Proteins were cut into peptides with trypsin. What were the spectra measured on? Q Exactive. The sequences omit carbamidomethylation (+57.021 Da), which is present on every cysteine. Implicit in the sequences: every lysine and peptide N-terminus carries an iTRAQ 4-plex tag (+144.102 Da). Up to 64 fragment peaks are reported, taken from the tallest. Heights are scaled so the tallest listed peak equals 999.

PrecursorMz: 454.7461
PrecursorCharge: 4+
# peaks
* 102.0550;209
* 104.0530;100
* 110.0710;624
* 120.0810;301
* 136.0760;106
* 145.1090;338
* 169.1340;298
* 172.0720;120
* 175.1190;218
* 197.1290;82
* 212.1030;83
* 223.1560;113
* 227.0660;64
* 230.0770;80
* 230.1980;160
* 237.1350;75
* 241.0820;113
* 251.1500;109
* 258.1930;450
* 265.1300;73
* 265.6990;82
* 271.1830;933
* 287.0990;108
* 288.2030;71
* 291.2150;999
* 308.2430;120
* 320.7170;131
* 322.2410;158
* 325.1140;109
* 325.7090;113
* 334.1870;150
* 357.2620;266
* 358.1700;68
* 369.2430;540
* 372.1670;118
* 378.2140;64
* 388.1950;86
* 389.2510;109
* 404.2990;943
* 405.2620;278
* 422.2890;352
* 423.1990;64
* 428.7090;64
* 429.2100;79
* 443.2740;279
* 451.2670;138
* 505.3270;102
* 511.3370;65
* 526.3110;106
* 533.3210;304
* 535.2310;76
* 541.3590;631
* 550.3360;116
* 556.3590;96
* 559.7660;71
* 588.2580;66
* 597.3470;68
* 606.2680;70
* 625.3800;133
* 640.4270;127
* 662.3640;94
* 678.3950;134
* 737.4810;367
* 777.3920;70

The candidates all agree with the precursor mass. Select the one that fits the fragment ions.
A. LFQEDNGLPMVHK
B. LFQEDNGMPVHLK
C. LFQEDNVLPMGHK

B: LFQEDNGMPVHLK. Matches (b and y ions) = 7 for A, 13 for B and 6 for C.

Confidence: very high
Peak annotations:
  102.0550 immonium E
  104.0530 immonium M
  110.0710 immonium H
  120.0810 immonium F
  145.1090 whole tag
  169.1340 int. PV-CO
  172.0720 int. NG
  197.1290 int. PV
  223.1560 int. HL-CO
  230.0770 int. DN
  230.1980 a1
  237.1350 int. VH
  251.1500 int. HL
  258.1930 b1
  271.1830 y3²⁺
  287.0990 int. DNG
  291.2150 y1
  320.7170 y4²⁺
  334.1870 int. PVH
  369.2430 y5²⁺
  404.2990 y2
  405.2620 b2
  505.3270 a3
  533.3210 b3
  541.3590 y3
  640.4270 y4
  662.3640 b4
  737.4810 y5
  777.3920 b5